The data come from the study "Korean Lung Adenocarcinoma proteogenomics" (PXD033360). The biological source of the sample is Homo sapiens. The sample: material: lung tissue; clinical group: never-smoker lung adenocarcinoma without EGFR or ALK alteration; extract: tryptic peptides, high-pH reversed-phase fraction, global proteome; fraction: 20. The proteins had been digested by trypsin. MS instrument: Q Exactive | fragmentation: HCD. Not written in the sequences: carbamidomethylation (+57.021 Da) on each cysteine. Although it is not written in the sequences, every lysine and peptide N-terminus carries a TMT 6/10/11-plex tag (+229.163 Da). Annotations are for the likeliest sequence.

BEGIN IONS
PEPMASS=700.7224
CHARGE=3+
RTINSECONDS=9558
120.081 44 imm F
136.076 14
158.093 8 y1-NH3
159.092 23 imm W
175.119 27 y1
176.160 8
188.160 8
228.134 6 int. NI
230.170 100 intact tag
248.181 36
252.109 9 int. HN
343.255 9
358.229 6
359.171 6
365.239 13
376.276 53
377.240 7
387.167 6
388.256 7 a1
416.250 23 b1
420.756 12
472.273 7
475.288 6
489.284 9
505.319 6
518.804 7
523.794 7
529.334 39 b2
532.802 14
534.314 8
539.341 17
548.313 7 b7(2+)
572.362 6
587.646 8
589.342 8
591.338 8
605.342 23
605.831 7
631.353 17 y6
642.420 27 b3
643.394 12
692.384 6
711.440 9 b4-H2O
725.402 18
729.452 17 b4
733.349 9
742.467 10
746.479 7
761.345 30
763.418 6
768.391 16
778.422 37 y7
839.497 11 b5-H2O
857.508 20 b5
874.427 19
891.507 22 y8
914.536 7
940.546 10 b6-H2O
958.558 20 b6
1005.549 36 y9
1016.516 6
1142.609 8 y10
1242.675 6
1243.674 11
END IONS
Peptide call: WILSQTHNIFTQAGVR [99%]
Monoisotopic mass: 2099.1479 Da | Error: -1.2 ppm | Bonds covered: 11 of 15 | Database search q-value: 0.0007 | Residues whose order the peaks leave open: T11-V15